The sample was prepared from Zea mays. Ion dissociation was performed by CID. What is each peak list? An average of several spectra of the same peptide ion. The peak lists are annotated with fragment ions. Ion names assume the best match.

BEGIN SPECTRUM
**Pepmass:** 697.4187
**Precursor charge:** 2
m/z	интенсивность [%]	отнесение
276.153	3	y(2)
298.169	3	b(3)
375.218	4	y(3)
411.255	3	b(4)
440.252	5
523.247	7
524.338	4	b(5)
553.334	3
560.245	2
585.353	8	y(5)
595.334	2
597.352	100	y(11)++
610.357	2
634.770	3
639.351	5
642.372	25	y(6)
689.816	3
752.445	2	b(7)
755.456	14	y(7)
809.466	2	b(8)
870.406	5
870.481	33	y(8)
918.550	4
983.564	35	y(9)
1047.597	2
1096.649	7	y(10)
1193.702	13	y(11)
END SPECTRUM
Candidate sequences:
  SIPLIDIGPLVEK (prob. 99%)
Modified residues: none
Molecular formula: C65H112N14O19
Monoisotopic mass: 1392.8228 Da
Intensity explained: 86%
Backbone bonds with an ion: 9 of 12
Stretches of unproven order: S1-I2, P9-L10, E12-K13